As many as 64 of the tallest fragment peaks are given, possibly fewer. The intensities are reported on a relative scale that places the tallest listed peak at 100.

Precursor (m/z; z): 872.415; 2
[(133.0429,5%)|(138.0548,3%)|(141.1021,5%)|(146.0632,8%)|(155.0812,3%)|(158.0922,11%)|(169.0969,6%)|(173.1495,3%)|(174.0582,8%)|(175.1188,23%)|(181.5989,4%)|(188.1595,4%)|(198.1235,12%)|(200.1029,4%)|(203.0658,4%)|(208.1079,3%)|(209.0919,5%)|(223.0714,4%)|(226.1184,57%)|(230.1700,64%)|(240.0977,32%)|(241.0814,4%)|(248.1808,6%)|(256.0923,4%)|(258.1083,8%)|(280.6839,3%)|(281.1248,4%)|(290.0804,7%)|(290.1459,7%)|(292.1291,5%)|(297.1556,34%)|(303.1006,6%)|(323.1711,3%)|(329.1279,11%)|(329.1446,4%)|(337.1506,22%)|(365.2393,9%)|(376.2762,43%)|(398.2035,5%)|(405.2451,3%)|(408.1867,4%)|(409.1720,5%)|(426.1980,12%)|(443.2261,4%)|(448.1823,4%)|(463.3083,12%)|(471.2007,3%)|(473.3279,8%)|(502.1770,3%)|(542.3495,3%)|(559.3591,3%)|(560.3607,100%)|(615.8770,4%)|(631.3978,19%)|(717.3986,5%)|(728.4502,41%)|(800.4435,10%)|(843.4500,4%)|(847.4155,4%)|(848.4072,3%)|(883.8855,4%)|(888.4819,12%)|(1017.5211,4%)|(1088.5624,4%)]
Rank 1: [Acetyl]-MEQPQAEC[Carbamidomethyl]PAPSK[TMT6plex]
Confidence: 99%
PTMs: acetylation on the N-terminus, carbamidomethylation on C8 and a TMT 6/10/11-plex tag on K13
Monoisotopic mass: 1742.8170 Da
Share of listed intensity explained: 53%
Protein match: Ubiquitin carboxyl-terminal hydrolase MINDY-1 (Mindy1, Q5BJQ2)
Organism: Rattus norvegicus
Neutral mass: 1742.815 Da
Labelled peaks: 133.0429 is imm. C(cam); 146.0632 is a1; 174.0582 is b1; 230.1700 is whole tag; 297.1556 is int(PQA); 303.1006 is b2; 329.1279 is int(C[Carbamidomethyl]PA); 329.1446 is int(QAE); 376.2762 is y1; 426.1980 is int(PQAE); 463.3083 is y2; 542.3495 is y3-H2O; 560.3607 is y3; 631.3978 is y4; 728.4502 is y5; 888.4819 is y6; 1017.5211 is y7; 1088.5624 is y8

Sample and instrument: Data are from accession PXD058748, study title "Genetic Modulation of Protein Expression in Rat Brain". Sample source (organism): Rattus norvegicus. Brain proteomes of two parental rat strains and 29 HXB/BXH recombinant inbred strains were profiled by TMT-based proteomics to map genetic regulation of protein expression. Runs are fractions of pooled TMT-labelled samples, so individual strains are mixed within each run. The sample: material: whole brain. Digest: trypsin. The measurements used Orbitrap Fusion as the mass spectrometer and HCD for fragmentation.